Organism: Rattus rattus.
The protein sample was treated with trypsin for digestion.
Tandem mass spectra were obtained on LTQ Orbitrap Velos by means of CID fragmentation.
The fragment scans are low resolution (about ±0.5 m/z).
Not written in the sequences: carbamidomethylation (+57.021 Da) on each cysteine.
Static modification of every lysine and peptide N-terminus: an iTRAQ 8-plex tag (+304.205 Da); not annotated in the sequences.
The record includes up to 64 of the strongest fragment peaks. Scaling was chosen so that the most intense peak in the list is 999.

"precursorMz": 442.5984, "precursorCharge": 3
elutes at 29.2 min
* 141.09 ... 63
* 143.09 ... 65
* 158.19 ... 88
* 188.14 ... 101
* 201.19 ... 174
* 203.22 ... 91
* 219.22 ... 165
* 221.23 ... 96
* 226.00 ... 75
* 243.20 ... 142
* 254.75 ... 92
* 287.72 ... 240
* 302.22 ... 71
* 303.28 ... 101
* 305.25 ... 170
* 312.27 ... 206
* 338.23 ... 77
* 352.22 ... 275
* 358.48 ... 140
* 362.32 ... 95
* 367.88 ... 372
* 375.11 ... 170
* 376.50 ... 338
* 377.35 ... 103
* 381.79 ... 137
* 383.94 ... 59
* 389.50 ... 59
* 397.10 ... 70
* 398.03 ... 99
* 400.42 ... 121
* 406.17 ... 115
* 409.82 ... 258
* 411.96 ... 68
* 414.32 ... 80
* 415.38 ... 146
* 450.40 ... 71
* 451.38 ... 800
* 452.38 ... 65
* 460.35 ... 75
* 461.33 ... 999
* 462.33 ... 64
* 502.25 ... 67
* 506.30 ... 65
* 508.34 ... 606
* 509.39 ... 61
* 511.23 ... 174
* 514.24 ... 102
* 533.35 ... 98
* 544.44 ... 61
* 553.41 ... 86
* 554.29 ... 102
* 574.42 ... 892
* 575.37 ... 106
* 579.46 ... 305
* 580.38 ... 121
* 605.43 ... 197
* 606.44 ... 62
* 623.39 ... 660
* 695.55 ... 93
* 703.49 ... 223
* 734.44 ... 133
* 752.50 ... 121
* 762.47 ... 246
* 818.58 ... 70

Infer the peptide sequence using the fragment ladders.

For the precursor at m/z 442.5984 in charge state 3+, the neutral mass is 1324.773 Da.

y ladder from the C-terminus, baseline water + proton = 19.018:
y1 451.38: +432.36 = K(+304.21)
y2 508.34: +56.96 = G
y3 623.39: +115.05 = D
y4 752.50: +129.11 = E
Subtract the last y ion from the whole peptide (MH+): 573.28 = possibly L/I + R, after taking off the terminal +304.21 (order not shown)

The b series goes from the N-terminus, and its starting value is a proton (1.007):
b1 362.32: +361.31 = G with the terminal +304.21
b2 461.33: +99.01 = V
b3 574.42: +113.09 = L/I
b4 703.49: +129.07 = E
b5 818.58: +115.09 = D
Difference between MH+ less water and the last b ion: 489.19 = possibly G + K(+304.21) (order not shown)

Calculated mass 1324.781 Da; matched peptide GVLEDGK. Caveat: nothing in these steps tells L from I.

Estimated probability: 0.99
Peak annotations: y2++ = 254.75, y3++ = 312.27, b4++ = 352.22, b1 = 362.32, y4-H2O++ = 367.88, y4++ = 376.50, b5++ = 409.82, y1 = 451.38, y1 iso1 = 452.38, b2 = 461.33, b2 iso1 = 462.33, y2 = 508.34, y2 iso1 = 509.39, b3 = 574.42, b3 iso1 = 575.37, y3 = 623.39, b4 = 703.49, y4-H2O = 734.44, y4 = 752.50, b5 = 818.58